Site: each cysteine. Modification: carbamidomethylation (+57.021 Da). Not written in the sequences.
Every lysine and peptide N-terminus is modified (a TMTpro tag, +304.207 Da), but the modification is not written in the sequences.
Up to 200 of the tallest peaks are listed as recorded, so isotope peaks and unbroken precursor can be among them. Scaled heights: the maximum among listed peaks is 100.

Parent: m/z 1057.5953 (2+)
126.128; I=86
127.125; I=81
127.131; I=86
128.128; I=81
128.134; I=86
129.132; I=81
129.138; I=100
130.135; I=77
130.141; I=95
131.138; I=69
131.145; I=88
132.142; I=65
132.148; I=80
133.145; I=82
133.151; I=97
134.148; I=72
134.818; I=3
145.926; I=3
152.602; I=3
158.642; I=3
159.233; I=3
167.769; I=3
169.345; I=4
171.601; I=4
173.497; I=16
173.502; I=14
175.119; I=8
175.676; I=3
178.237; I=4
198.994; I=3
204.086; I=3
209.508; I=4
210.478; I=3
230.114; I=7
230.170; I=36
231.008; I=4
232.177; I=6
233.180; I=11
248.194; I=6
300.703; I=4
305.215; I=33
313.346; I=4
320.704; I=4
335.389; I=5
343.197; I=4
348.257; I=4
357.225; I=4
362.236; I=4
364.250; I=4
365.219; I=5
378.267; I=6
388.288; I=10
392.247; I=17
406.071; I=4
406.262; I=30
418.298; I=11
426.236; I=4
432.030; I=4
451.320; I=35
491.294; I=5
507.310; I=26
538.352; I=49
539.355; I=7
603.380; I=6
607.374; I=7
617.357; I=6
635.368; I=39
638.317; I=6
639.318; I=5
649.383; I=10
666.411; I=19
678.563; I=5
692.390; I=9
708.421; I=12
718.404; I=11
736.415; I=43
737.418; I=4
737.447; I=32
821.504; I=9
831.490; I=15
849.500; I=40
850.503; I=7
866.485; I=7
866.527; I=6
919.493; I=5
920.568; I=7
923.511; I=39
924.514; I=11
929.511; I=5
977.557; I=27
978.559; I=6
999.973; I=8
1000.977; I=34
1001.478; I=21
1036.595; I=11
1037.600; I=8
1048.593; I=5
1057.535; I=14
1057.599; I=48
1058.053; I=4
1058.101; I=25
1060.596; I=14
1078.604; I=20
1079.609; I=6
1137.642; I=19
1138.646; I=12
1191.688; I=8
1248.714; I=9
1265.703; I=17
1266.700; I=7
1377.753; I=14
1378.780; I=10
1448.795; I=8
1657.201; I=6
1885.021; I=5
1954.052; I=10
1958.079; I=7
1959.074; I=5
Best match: TTQTLQTLGEAQSK (prob. 0.90)
Chemical formula: C78[13C]14H158N20[15N]4O31; Monoisotopic mass: 2113.1876 Da; Error: -5.5 ppm; Matched intensity: 84%; Cleavages seen: 13 of 13; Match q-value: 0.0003; Protein: Myb-binding protein 1A (Mybbp1a, O35821); Location: 1062-1075; Taxon: Rattus norvegicus
Peak assignments: 451.320 y1 +K | 538.352 y2 +S | 666.411 y3 +Q | 737.447 y4 +A | 866.485 y5 +E | 923.511 y6 +G | 1036.595 y7 +L | 1137.642 y8 +T | 1265.703 y9 +Q | 1378.780 y10 +L | 406.262 b1 +T | 507.310 b2 +T | 635.368 b3 +Q | 736.415 b4 +T | 849.500 b5 +L | 977.557 b6 +Q | 1078.604 b7 +T | 1191.688 b8 +L | 1248.714 b9 +G | 1377.753 b10 +E | 1448.795 b11 +A | 649.383 y3-NH3 | 617.357 b3-H2O | 718.404 b4-H2O | 831.490 b5-H2O | 1060.596 b7-H2O | 378.267 a1 | 607.374 a3 | 708.421 a4 | 821.504 a5 | 1048.593 precursor-H2O 2+ | 1057.599 precursor 2+ | 230.114 int(TQ) | 343.197 int(QTL) | 305.215 tag ion | 126.128 reporter ion | 127.125 reporter ion | 127.131 reporter ion | 128.128 reporter ion | 128.134 reporter ion | 129.132 reporter ion | 129.138 reporter ion | 130.135 reporter ion | 130.141 reporter ion | 131.138 reporter ion | 131.145 reporter ion | 132.142 reporter ion | 132.148 reporter ion | 133.145 reporter ion | 133.151 reporter ion | 134.148 reporter ion | 539.355 y2 isotope | 737.418 b4 isotope | 850.503 b5 isotope | 924.514 y6 isotope | 978.559 b6 isotope | 1037.600 y7 isotope | 1058.101 precursor 2+ isotope | 1079.609 b7 isotope | 1138.646 y8 isotope | 1266.700 y9 isotope

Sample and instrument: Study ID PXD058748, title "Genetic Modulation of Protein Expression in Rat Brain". The sample was sourced from Rattus norvegicus. Conditions of this sample: material: whole brain. Digest: trypsin. Setup: Orbitrap Fusion, HCD.